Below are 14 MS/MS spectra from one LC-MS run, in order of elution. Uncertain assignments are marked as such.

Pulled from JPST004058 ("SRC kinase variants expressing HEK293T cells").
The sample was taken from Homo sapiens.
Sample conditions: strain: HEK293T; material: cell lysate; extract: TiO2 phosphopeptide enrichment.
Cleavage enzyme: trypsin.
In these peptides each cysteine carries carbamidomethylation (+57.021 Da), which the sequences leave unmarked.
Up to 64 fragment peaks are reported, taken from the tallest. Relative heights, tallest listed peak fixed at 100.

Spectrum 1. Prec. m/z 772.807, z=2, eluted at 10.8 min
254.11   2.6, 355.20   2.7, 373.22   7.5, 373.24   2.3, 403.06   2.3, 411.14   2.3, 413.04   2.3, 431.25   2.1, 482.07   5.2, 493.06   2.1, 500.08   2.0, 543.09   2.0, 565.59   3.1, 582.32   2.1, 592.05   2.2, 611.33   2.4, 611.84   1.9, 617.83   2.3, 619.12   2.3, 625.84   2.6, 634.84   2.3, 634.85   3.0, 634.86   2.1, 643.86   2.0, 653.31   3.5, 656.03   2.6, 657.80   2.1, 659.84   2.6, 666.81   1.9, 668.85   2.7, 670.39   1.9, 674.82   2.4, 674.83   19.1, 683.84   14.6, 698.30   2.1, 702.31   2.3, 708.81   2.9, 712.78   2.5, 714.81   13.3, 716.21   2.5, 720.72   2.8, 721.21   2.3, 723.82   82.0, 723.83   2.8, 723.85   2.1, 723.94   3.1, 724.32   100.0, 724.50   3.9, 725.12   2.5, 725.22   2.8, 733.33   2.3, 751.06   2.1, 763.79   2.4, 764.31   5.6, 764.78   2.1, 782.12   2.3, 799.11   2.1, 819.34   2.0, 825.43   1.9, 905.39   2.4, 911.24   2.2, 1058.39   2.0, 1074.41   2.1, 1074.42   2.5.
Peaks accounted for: nothing assigned
Best hit: no peptide assigned
Precursor neutral mass: 1543.599 Da

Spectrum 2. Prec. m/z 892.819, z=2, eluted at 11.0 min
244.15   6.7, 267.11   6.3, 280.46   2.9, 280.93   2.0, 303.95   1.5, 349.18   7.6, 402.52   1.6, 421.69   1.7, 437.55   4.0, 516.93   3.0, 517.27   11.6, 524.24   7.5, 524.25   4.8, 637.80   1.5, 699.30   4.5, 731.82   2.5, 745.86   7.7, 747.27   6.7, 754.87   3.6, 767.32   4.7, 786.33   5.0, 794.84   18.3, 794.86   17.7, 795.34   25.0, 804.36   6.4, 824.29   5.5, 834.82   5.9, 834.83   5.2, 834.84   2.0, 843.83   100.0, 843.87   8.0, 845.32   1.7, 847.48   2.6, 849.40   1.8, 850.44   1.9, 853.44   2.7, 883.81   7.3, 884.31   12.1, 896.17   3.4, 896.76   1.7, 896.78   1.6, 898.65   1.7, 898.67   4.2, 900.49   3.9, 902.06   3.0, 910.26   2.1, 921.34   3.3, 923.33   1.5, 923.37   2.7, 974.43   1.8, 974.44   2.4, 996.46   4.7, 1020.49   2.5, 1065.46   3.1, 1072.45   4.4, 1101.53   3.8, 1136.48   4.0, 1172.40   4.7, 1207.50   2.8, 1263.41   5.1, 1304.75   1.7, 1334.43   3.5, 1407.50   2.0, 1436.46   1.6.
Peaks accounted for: nothing assigned
Best hit: not identified
Precursor neutral mass: 1783.623 Da

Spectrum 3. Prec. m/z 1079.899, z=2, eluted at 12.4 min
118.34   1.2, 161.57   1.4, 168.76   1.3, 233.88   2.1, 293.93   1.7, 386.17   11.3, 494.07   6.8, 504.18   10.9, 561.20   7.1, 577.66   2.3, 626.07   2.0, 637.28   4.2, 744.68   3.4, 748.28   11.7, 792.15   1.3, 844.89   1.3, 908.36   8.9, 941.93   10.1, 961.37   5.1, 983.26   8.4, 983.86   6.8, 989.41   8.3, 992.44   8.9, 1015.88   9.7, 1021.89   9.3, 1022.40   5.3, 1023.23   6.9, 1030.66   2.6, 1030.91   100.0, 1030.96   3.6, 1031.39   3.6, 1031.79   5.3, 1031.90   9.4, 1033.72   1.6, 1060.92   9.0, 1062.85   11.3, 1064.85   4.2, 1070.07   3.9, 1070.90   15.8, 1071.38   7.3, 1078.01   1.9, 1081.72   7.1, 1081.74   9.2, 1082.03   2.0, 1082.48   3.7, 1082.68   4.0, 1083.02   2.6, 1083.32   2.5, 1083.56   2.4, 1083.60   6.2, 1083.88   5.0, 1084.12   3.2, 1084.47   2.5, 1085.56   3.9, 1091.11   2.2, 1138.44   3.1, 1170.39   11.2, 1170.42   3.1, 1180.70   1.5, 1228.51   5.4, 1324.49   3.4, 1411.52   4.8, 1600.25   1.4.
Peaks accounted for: nothing assigned
Best hit: unknown
Precursor neutral mass: 2157.783 Da

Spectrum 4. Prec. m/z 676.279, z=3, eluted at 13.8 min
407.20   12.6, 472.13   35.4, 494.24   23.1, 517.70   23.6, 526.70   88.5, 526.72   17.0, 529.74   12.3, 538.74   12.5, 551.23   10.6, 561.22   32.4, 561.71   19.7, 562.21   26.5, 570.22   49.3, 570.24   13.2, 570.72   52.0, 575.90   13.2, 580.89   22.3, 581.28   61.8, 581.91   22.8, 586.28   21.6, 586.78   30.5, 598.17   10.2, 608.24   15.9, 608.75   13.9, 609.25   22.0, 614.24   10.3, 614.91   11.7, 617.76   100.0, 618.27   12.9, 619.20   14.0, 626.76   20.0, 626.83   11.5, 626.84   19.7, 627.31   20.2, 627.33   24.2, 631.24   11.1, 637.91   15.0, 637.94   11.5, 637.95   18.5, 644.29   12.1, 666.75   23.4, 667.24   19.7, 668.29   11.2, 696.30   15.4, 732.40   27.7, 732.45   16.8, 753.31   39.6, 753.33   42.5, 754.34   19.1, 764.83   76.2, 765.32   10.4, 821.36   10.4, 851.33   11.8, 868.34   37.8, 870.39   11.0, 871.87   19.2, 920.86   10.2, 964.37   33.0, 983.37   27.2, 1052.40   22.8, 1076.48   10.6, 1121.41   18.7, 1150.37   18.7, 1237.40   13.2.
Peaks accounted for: y3 +TMR (407.20), y4 +S (494.24), y5 +S (581.28), y6 +D (696.30), y7 +G (753.31), y8 +D (868.34), y9 +D (983.37), y10 +S[Phospho] (1150.37), y11 +S (1237.40), y11(2+) (619.20), y15(2+) (871.87), y8-NH3 (851.33), y10-H3PO4 (1052.40), y10-H3PO4(2+) (526.70), y11-H3PO4(2+) (570.22), y12-H3PO4(2+) (626.76), y12-H2O(2+) (666.75), y12-NH3(2+) (667.24), y11-H3PO4(2+) isotope (570.72)
Best hit: HM[Oxidation]VHRLSS[Phospho]DDGDSSTMR
Confidence: medium
Not ruled out: HM[Oxidation]VHRLS[Phospho]SDDGDSSTMR (very low)
From protein: Nipped-B-like protein (NIPBL, Q6KC79) | Precursor neutral mass: 2025.815 Da

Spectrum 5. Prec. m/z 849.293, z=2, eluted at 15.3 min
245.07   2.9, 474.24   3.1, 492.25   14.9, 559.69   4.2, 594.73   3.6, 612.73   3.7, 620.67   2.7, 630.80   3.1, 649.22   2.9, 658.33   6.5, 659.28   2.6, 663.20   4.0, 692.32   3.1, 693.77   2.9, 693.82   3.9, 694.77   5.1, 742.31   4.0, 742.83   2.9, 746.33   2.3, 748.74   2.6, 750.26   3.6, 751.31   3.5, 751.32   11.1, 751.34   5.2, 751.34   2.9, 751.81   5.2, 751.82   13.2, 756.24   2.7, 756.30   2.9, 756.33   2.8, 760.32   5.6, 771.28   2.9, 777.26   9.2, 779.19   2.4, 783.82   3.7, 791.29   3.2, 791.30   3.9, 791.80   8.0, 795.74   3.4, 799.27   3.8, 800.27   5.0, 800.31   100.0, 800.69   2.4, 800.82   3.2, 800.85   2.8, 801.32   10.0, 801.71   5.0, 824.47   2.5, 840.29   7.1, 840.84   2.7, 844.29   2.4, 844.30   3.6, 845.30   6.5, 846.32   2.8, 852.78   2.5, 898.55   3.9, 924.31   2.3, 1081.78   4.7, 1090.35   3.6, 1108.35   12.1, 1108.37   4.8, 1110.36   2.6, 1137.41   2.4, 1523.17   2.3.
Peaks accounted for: y4 (492.25), y6 +PS[Phospho] (756.30), y11(2+) (693.77), y12(2+) +S[Phospho] (777.26), y6-H3PO4 (658.33), b8-H3PO4 (844.30), b10-H3PO4 (1108.35), parent-H3PO4(2+) (800.31), parent-H2O(2+) (840.29)
Best hit: SGS[Phospho]YSGRS[Phospho]PS[Phospho]PYGR
Confidence: very low
Not ruled out: SGS[Phospho]Y[Phospho]SGRSPS[Phospho]PYGR (very low); SGSY[Phospho]SGRS[Phospho]PS[Phospho]PYGR (very low); S[Phospho]GSYSGRS[Phospho]PS[Phospho]PYGR (very low)
Precursor neutral mass: 1696.571 Da

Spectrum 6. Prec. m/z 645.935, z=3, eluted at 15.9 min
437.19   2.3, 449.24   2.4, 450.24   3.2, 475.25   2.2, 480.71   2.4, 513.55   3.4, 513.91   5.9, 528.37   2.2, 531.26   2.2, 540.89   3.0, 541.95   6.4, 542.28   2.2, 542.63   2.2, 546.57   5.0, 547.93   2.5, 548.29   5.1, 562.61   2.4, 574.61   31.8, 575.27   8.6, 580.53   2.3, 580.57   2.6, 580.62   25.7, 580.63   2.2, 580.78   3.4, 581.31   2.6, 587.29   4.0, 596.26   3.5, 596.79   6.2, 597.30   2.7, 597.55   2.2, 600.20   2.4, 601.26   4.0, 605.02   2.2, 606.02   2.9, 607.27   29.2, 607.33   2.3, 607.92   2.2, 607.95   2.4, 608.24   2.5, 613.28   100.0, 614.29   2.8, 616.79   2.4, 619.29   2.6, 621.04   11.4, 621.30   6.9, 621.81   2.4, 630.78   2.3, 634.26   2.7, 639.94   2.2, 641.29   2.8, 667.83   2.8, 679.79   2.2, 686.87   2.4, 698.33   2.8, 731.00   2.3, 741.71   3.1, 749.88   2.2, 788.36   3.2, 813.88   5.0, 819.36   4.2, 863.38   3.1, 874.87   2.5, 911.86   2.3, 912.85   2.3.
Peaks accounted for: y4 (449.24), y7(2+) +KS[Phospho]E (437.19), y8(2+) +S (480.71), y15(2+) (911.86), b10(2+) (596.26), y11-H3PO4(2+) (601.26), y14-H3PO4(2+) (819.36), b11-H3PO4(2+) (630.78), parent-H3PO4(3+) (613.28), parent-H2O(3+) (639.94)
Best hit: LSS[Phospho]LRAS[Phospho]TSKS[Phospho]ESSQK
Confidence: very low
Not ruled out: LSS[Phospho]LRASTS[Phospho]KS[Phospho]ESSQK (very low); LSS[Phospho]LRAST[Phospho]SKS[Phospho]ESSQK (very low); LS[Phospho]SLRAS[Phospho]TSKS[Phospho]ESSQK (very low)
Precursor neutral mass: 1934.783 Da

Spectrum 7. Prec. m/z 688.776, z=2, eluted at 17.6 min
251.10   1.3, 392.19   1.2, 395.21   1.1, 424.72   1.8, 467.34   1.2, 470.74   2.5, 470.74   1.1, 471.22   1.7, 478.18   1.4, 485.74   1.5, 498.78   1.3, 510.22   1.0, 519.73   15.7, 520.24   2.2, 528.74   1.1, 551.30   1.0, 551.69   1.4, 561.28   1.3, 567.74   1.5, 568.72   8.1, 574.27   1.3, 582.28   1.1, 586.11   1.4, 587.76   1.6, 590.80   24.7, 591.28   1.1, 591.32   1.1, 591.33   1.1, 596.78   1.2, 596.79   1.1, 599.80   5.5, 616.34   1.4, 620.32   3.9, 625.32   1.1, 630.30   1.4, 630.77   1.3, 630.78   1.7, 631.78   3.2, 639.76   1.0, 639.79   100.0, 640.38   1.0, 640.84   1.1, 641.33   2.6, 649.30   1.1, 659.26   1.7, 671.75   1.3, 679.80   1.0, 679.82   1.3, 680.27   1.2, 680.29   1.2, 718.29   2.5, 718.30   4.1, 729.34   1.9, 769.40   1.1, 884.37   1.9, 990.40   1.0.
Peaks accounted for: y6 (520.24), b6 (574.27)
Best hit: WSSGVGGS[Phospho]GGGSSGR isolated at M+2
Confidence: very low
Not ruled out: WSS[Phospho]GVGGSGGGSSGR isolated at M+2 (very low); WS[Phospho]SGVGGSGGGSSGR isolated at M+2 (very low)
Precursor neutral mass: 1375.537 Da (M+2 peak)

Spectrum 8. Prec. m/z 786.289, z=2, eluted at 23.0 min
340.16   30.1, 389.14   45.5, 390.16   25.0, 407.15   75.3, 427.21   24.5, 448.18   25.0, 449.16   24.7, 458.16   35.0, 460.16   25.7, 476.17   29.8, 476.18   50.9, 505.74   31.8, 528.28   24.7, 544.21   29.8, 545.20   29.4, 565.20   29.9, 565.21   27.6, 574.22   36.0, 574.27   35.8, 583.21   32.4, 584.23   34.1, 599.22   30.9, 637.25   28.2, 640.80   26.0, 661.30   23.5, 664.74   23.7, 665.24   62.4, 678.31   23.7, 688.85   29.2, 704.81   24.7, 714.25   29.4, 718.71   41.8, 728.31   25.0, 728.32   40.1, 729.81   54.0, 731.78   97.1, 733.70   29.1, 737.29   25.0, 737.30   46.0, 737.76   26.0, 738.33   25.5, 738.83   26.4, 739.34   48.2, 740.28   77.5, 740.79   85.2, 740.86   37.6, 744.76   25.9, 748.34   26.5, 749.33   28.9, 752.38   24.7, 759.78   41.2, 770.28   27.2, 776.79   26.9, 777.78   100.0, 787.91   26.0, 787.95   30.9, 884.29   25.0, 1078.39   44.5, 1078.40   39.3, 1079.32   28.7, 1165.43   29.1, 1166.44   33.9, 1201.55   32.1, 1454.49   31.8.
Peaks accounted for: y3 +SPH (340.16), y5 +FS (574.27), y6 +S (661.30), y7 +S (748.34), y9 +SY[Phospho] (1078.39), y10 +S (1165.43), y10(2+) (583.21), y11(2+) +Y (664.74), b3 +ENY (407.15), y10-H2O(2+) (574.22), b3-H2O (389.14), b4-H2O (476.18), parent-H3PO4(2+) (737.30), parent-NH3(2+) (777.78), y10 isotope (1166.44)
Best hit: ENYSSY[Phospho]SSFSSPH
Confidence: medium
Not ruled out: ENYSS[Phospho]YSSFSSPH (very low); ENYSSYS[Phospho]SFSSPH (very low)
From protein: DBIRD complex subunit ZNF326 (ZNF326, Q5BKZ1) | Precursor neutral mass: 1570.563 Da

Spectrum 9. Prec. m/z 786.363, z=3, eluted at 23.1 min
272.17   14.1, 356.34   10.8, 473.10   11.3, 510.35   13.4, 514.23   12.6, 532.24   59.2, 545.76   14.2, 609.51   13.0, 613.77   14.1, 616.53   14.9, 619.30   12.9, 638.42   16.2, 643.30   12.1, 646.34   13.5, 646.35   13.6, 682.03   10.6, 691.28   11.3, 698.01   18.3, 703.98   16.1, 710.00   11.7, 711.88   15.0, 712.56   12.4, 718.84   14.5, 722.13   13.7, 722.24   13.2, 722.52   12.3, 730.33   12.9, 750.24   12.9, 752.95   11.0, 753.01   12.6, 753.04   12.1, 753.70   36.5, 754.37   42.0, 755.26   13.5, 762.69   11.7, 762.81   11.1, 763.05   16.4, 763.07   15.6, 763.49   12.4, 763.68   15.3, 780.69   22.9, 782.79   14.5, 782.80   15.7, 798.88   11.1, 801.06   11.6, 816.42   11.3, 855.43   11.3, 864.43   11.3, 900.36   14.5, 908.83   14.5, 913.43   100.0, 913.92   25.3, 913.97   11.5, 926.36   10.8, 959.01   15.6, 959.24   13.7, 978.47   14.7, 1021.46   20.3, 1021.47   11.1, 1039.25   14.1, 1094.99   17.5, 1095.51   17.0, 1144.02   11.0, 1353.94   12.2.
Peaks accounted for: y6 (646.34), y8 +SS[Phospho] (900.36), y17(2+) (913.43), y19(2+) +SE (1021.46), y20(2+) +F (1094.99), y20(3+) (730.33), b5 (532.24), y17-H3PO4(2+) (864.43), b5-H2O (514.23), parent-H3PO4(3+) (753.70), parent-NH3(3+) (780.69)
Best hit: APFSEPGTTSTQRPSS[Phospho]PETATK
Confidence: low
Not ruled out: APFSEPGTTSTQRPS[Phospho]SPETATK (very low)
Precursor neutral mass: 2356.067 Da

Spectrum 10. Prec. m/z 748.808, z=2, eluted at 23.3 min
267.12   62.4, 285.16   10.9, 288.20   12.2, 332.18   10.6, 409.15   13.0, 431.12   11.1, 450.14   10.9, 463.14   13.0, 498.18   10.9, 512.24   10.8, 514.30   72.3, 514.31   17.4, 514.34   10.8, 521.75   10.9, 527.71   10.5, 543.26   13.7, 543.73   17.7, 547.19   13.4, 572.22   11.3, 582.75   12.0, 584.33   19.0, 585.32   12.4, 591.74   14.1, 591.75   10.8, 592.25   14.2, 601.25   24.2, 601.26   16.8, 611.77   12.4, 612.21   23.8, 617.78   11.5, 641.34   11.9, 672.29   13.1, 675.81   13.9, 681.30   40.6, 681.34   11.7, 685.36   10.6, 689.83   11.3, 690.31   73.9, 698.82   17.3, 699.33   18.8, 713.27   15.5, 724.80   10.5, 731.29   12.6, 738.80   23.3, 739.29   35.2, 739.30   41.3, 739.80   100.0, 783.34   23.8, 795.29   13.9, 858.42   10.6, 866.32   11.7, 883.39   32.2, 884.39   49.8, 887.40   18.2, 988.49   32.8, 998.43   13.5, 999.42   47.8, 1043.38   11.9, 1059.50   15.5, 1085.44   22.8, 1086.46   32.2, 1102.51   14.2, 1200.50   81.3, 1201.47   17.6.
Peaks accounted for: y8 (884.39), y9 +N (998.43), y11 +DS (1200.50), b9 (883.39), y11-H3PO4 (1102.51), parent-H3PO4(2+) (699.33), parent-H2O(2+) (739.30), parent-NH3(2+) (739.80)
Best hit: AHSDSNLSAS[Phospho]AAER isolated at M+1
Confidence: low
Not ruled out: AHSDSNLS[Phospho]ASAAER isolated at M+1 (very low); AHSDSN[Deamidated]LSAS[Phospho]AAER (very low)
Precursor neutral mass: 1495.601 Da (M+1 peak)

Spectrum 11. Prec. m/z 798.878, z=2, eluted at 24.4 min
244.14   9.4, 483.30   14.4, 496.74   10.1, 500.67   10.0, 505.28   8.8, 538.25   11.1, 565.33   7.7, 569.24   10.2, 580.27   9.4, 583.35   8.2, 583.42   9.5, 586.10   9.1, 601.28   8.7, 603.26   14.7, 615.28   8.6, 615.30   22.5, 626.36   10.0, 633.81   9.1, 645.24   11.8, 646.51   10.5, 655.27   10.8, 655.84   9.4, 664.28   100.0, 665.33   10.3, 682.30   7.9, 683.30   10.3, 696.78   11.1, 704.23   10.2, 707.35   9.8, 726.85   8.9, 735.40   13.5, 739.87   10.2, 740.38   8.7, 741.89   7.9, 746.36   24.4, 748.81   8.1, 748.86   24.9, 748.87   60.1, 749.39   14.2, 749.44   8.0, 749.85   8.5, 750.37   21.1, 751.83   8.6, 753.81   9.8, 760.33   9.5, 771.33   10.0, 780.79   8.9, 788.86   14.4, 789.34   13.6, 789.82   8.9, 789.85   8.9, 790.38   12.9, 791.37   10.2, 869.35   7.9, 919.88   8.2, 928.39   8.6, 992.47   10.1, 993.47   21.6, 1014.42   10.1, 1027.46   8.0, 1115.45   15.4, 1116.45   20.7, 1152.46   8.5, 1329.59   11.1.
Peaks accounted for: y7 (746.36), y9 +ST[Phospho] (1014.42), y10 +T (1115.45), y12 +TL (1329.59), b6 (583.35), b6-H2O (565.33), parent-NH3(2+) (790.38), y10 isotope (1116.45)
Best hit: PAVTLTST[Phospho]PTQGESK
Confidence: low
Not ruled out: PAVTLTS[Phospho]TPTQGESK (very low)
Precursor neutral mass: 1595.741 Da

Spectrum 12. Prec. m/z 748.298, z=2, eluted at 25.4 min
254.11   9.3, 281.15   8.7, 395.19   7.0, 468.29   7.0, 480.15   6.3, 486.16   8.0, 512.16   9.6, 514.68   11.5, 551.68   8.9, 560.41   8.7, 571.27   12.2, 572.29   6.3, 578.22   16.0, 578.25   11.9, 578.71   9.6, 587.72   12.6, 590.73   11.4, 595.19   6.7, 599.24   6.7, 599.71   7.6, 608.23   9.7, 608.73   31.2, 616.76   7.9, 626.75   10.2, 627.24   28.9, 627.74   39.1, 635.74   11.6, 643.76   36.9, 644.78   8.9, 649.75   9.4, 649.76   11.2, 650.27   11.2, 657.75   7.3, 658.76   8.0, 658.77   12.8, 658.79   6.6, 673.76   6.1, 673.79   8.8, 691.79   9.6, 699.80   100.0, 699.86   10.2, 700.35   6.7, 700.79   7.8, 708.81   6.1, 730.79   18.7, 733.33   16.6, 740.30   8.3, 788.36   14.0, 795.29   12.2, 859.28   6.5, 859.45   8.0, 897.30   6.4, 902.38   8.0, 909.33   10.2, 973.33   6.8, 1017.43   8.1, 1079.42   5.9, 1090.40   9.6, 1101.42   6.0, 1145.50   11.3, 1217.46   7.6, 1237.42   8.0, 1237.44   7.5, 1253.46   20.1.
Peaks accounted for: y2 +VY (281.15), y3 +N (395.19), y6 +NSH (733.33), y8 +NY[Phospho] (1090.40), y9 +Y (1253.46), y9(2+) (627.24), b8 (1101.42), b9(2+) +N (608.23), b10(2+) +V (657.75), b9-NH3(2+) (599.71), y9(2+) isotope (627.74)
Best hit: LEYNY[Phospho]NSHNVY
Confidence: fairly high
Not ruled out: LEY[Phospho]NYNSHNVY (very low)
Calculated monoisotopic mass: 1494.5817 Da | Intensity explained: 20% | Bonds covered: 6 of 10 | From protein: Green fluorescent protein (GFP, P42212) | Precursor neutral mass: 1494.581 Da

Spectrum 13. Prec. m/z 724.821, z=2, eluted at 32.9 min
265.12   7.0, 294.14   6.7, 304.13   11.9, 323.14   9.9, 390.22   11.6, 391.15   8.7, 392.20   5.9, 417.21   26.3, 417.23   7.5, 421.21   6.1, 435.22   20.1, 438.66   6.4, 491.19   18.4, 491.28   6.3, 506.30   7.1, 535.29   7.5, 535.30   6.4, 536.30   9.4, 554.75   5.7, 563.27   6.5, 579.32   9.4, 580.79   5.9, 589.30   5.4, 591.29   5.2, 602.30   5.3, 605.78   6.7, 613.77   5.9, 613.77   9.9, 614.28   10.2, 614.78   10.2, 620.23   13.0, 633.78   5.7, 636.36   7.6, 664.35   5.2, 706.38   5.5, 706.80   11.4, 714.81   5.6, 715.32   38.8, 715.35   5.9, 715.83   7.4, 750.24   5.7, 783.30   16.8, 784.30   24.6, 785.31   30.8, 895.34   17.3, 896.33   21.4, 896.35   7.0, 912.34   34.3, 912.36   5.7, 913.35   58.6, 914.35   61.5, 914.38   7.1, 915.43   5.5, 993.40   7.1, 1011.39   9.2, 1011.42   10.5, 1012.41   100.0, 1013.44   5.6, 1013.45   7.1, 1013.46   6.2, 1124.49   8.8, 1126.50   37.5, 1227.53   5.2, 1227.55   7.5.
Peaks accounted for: nothing assigned
Best hit: none found
Precursor neutral mass: 1447.627 Da

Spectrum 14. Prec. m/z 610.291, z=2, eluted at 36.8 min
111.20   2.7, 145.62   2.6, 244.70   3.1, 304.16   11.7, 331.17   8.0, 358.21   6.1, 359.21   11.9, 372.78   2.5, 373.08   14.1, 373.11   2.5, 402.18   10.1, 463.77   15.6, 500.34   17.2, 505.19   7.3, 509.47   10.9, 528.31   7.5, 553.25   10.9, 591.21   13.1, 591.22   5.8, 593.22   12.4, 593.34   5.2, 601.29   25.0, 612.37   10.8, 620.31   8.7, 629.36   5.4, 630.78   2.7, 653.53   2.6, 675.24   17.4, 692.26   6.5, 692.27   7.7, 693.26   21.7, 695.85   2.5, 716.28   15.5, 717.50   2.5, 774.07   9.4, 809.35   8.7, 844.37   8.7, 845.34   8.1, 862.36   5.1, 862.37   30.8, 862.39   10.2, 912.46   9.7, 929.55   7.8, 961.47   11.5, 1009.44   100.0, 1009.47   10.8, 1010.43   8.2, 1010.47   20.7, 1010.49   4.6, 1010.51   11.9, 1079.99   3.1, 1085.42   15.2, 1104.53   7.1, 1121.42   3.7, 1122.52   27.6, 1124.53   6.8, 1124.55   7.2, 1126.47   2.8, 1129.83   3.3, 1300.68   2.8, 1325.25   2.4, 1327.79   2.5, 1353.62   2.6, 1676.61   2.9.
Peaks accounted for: y4 (591.22), y5 +T (692.26), y7 +GL (862.37), y8 +F (1009.44), y9 +I (1122.52), b3 +PIF (358.21), b5 +GL (528.31), b6 +T (629.36), y5-NH3 (675.24), y7-H2O (844.37), y7-NH3 (845.34), y9-H2O (1104.53), y9-NH3(2+) (553.25), parent-H2O(2+) (601.29)
Best hit: PIFGLTSNY[Phospho]K
Confidence: fairly high
Calculated monoisotopic mass: 1218.5686 Da | Intensity explained: 40% | Bonds covered: 5 of 9 | From protein: Protein IWS1 homolog (IWS1, Q96ST2) | Precursor neutral mass: 1218.567 Da